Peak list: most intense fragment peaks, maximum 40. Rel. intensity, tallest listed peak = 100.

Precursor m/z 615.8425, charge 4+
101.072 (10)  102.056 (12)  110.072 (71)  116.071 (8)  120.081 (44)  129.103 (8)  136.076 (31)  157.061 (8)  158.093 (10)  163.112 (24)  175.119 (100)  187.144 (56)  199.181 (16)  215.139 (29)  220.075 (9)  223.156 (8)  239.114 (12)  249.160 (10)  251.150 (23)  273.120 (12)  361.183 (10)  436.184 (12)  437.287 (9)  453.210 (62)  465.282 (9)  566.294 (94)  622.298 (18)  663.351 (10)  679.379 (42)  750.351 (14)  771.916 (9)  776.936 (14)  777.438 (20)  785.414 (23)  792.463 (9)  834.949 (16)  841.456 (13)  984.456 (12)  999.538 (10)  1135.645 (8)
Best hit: TLLHTNVEFNRPFVLIIYDR, probability 0.99
Elemental formula: C115H178N30O30
Precursor mass error: +3.4 ppm
Share of listed intensity explained: 82%
Protein: Serpin family A member 1 (SERPINA1, F7CYP1)
Taxon: Equus caballus
Measured neutral mass: 2459.341 Da
Annotated peaks:
mz,ion
175.119,y1
453.210,y3
566.294,y4
679.379,y5
792.463,y6
1135.645,y9
776.936,y12++
841.456,y13++
215.139,b2
465.282,b4
663.351,b11++
785.414,b13++
834.949,b14++
158.093,y1-NH3
273.120,y2-NH3
436.184,y3-NH3
187.144,a2
437.287,a4
223.156,internal LH-CO
239.114,internal HT
251.150,internal LH
102.056,imm E
110.072,imm H
120.081,imm F
136.076,imm Y
777.438,y12++ isotope

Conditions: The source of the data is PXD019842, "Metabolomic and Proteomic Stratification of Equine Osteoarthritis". The biological material was derived from Equus caballus. Conditions of this sample: material: synovial fluid; extract: native (no depletion). Peptides were generated by digestion with trypsin. The mass spectrometer was Q Exactive.